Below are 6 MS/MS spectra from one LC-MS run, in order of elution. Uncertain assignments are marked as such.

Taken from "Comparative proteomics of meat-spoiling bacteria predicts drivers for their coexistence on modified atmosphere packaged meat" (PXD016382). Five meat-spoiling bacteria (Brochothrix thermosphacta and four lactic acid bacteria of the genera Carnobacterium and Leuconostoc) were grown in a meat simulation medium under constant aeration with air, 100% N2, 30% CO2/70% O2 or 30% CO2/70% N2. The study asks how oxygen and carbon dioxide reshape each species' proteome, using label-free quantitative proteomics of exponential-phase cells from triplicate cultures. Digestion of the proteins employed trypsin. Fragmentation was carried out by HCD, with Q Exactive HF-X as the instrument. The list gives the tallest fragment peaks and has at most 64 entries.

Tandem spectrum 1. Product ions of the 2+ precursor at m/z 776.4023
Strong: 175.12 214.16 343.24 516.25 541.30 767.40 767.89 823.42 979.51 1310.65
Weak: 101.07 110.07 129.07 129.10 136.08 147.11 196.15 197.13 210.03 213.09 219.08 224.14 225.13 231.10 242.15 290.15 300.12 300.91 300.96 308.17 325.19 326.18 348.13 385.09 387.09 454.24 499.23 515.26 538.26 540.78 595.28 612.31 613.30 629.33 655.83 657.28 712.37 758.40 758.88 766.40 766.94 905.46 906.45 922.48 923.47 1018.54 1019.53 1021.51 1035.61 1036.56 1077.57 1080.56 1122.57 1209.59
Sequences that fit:
#1 QITETGVGHIPEDR: almost certain, 99%
Explained intensity: 74% | Neutral mass: 1550.790 Da
Fragment matches:
m/z 101.07: a1
m/z 110.07: imm(H)
m/z 175.12: y1
m/z 213.09: int TE-18
m/z 214.16: a2
m/z 224.14: b2-18
m/z 225.13: b2-17
m/z 231.10: int TE
m/z 242.15: b2
m/z 290.15: y2
m/z 325.19: b3-18
m/z 326.18: b3-17
m/z 454.24: b4-18
m/z 516.25: y4
m/z 540.78: y10(2+)
m/z 612.31: b6-18
m/z 613.30: b6-17
m/z 629.33: y5
m/z 655.83: y12(2+)
m/z 712.37: y13(2+)
m/z 766.40: y6
m/z 767.40: parent-18(2+)
m/z 767.89: parent-17(2+)
m/z 823.42: y7
m/z 905.46: b9-18
m/z 906.45: b9-17
m/z 922.48: y8
m/z 923.47: b9
m/z 979.51: y9
m/z 1018.54: b10-18
m/z 1019.53: b10-17
m/z 1036.56: b10
m/z 1080.56: y10
m/z 1209.59: y11
m/z 1310.65: y12

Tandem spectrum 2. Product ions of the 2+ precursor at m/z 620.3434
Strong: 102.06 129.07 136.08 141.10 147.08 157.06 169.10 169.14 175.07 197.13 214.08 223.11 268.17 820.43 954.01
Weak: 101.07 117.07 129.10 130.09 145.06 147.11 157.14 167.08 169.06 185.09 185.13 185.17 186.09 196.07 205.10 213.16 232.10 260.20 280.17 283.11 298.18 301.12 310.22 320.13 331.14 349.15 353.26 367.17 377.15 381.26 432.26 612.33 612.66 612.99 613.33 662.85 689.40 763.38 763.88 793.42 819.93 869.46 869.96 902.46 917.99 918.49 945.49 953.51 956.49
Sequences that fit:
#1 LAVYLM[Oxidation]TDGLK: highly likely, 90%
Explained intensity: 13% | Species: Leuconostoc gelidum | Neutral mass: 1238.672 Da
Fragment matches:
m/z 129.10: y1-18
m/z 130.09: y1-17
m/z 136.08: imm(Y)
m/z 147.11: y1
m/z 157.14: a2
m/z 185.13: b2
m/z 260.20: y2
m/z 793.42: y7
m/z 956.49: y8

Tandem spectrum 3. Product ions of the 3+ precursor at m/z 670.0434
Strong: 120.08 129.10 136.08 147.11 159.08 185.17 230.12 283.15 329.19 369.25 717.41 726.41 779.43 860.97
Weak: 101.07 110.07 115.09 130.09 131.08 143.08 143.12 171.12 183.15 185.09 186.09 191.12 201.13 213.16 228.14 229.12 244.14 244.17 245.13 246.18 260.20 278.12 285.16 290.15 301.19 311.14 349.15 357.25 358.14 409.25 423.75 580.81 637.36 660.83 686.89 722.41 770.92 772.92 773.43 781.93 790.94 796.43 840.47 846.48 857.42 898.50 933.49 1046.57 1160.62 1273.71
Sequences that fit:
#1 DNQLLLTHNLPAGYITPK: about even, 60%
Neutral mass: 2007.108 Da
Fragment matches:
m/z 101.07: imm(Q)
m/z 110.07: imm(H)
m/z 129.10: y1-18
m/z 130.09: y1-17
m/z 136.08: imm(Y)
m/z 147.11: y1
m/z 244.17: y2
m/z 358.14: b3
m/z 423.75: y8(2+)
m/z 846.48: y8

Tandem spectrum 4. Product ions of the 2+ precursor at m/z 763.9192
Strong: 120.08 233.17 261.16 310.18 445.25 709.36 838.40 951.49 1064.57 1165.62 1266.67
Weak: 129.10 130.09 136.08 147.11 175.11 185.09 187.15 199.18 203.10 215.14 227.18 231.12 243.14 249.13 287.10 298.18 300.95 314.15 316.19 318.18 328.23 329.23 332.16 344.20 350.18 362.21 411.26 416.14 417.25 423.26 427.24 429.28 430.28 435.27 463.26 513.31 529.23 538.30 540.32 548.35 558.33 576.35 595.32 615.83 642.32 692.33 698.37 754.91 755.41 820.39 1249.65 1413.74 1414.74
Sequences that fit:
#1 IFTTLLENGDIYK: almost certain, 99%
Explained intensity: 91% | Neutral mass: 1525.824 Da
Fragment matches:
m/z 120.08: imm(F)
m/z 129.10: y1-18
m/z 130.09: y1-17
m/z 136.08: imm(Y)
m/z 147.11: y1
m/z 175.11: int TT-28
m/z 185.09: int TT-18
m/z 187.15: int TL-28
m/z 199.18: int LL-28
m/z 203.10: int TT
m/z 215.14: int TL
m/z 227.18: int LL
m/z 231.12: int FT-18
m/z 233.17: a2
m/z 243.14: int LE
m/z 249.13: int FT
m/z 261.16: b2
m/z 287.10: int NGD
m/z 298.18: int TTL-18
m/z 310.18: y2
m/z 316.19: int TTL
m/z 328.23: int TLL
m/z 332.16: int FTT-18
m/z 344.20: b3-18
m/z 350.18: int FTT
m/z 362.21: b3
m/z 416.14: int ENGD
m/z 423.26: y3
m/z 429.28: int TTLL
m/z 435.27: a4
m/z 445.25: b4-18
m/z 463.26: b4
m/z 538.30: y4
m/z 548.35: a5
m/z 558.33: b5-18
m/z 576.35: b5
m/z 595.32: y5
m/z 698.37: y12-18(2+)
m/z 709.36: y6
m/z 754.91: parent-18(2+)
m/z 755.41: parent-17(2+)
m/z 820.39: y7-18
m/z 838.40: y7
m/z 951.49: y8
m/z 1064.57: y9
m/z 1165.62: y10
m/z 1249.65: y11-17
m/z 1266.67: y11
m/z 1413.74: y12
m/z 1414.74: y12 M+1

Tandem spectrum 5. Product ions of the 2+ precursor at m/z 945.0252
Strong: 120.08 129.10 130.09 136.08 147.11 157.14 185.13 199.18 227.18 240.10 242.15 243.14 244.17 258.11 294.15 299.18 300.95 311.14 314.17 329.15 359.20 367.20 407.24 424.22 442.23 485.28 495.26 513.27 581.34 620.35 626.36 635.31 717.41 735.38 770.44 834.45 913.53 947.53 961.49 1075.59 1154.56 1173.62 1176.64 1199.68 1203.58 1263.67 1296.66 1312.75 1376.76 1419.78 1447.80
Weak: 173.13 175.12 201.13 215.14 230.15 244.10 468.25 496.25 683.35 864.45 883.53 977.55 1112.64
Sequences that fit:
#1 ALEQALSTQIVDNVLM[Oxidation]K: highly likely, 90%
Explained intensity: 65% | Neutral mass: 1888.036 Da
Fragment matches:
m/z 129.10: y1-18
m/z 130.09: y1-17
m/z 147.11: y1
m/z 157.14: a2
m/z 173.13: int LS-28
m/z 185.13: b2
m/z 201.13: int LS
m/z 215.14: int LE-28
m/z 230.15: y2-64
m/z 240.10: int EQ-18
m/z 242.15: int QI
m/z 243.14: int LE
m/z 258.11: int EQ
m/z 294.15: y2
m/z 311.14: int EQA-18
m/z 314.17: b3
m/z 329.15: int EQA
m/z 407.24: y3
m/z 424.22: b4-18
m/z 442.23: b4
m/z 485.28: a5
m/z 495.26: b5-18
m/z 513.27: b5
m/z 620.35: y5
m/z 626.36: b6
m/z 735.38: y6
m/z 834.45: y7
m/z 883.53: y8-64
m/z 947.53: y8
m/z 1075.59: y9
m/z 1112.64: y10-64
m/z 1176.64: y10
m/z 1199.68: y11-64
m/z 1263.67: y11
m/z 1376.76: y12
m/z 1447.80: y13

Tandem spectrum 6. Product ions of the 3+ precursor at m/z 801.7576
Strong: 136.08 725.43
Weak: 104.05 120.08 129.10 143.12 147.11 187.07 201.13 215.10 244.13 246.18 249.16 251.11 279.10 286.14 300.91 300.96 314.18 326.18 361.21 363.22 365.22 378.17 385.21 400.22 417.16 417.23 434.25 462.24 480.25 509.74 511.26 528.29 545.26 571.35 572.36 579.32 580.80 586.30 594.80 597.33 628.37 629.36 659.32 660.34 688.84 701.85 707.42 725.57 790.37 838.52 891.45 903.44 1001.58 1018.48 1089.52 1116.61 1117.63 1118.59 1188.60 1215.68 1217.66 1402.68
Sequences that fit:
#1 DKGVQMMLDAVVDYLPGPLDVK: almost certain, 99%
Explained intensity: 83% | Neutral mass: 2402.251 Da
Fragment matches:
m/z 104.05: imm(M)
m/z 129.10: y1-18
m/z 136.08: imm(Y)
m/z 147.11: y1
m/z 187.07: int DA
m/z 215.10: int VD
m/z 244.13: b2
m/z 246.18: y2
m/z 251.11: int DY-28
m/z 279.10: int DY
m/z 286.14: int DAV
m/z 314.18: int VVD
m/z 326.18: int PLD
m/z 361.21: y3
m/z 363.22: y7(2+)
m/z 365.22: int LPGP
m/z 378.17: int VDY
m/z 385.21: int DAVV
m/z 400.22: b4
m/z 480.25: int PGPLD
m/z 509.74: b9(2+)
m/z 511.26: b5-17
m/z 528.29: b5
m/z 545.26: b10(2+)
m/z 571.35: y5
m/z 579.32: int PGPLDV
m/z 594.80: b11(2+)
m/z 628.37: y6
m/z 659.32: b6
m/z 701.85: b13(2+)
m/z 707.42: y7-18
m/z 725.43: y7
m/z 790.37: b7
m/z 838.52: y8
m/z 903.44: b8
m/z 1001.58: y9
m/z 1018.48: b9
m/z 1089.52: b10
m/z 1116.61: y10
m/z 1188.60: b11
m/z 1215.68: y11
m/z 1402.68: b13